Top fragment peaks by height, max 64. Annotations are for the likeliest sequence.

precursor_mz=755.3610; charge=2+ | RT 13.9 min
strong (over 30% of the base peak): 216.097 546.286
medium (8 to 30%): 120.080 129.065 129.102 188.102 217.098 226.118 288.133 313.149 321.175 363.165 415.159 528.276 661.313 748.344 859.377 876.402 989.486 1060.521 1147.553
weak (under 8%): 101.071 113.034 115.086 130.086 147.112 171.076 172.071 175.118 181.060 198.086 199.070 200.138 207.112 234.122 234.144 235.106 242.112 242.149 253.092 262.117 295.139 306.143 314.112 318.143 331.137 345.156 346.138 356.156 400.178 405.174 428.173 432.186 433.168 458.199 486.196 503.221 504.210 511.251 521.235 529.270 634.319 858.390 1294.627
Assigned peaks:
mz,ion
147.112,y1 +K
234.144,y2 +S
321.175,y3 +S
546.286,y5 +PQ
661.313,y6 +D
748.344,y7 +S
876.402,y8 +Q
989.486,y9 +L
1060.521,y10 +A
1147.553,y11 +S
1294.627,y12 +F
216.097,b2 +TN
363.165,b3 +F
521.235,b5 +SA
634.319,b6 +L
129.102,y1-H2O
130.086,y1-NH3
528.276,y5-H2O
858.390,y8-H2O
859.377,y8-NH3
198.086,b2-H2O
199.070,b2-NH3
345.156,b3-H2O
346.138,b3-NH3
432.186,b4-H2O
433.168,b4-NH3
503.221,b5-H2O
504.210,b5-NH3
188.102,a2
207.112,int FS-CO
217.098,int FS-H2O
226.118,int PQ
234.122,int NF-CO
235.106,int FS
242.149,int LQ
262.117,int NF
288.133,int FSA-H2O
295.139,int PQS-H2O
306.143,int FSA
313.149,int PQS
400.178,int PQSS
428.173,int QSDP
101.071,Q immonium
120.080,F immonium
Proposed peptide: TNFSALQSDPQSSK [0.99]
Modified residues: none; Monoisotopic mass: 1508.7107 Da; Intensity explained: 85%; Bonds covered: 11 of 13; Neutral mass: 1508.707 Da; Residues the ladder does not order: T1-N2, P10-Q11

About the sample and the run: enzyme=trypsin. Spectra were recorded on Q Exactive HF using HCD fragmentation.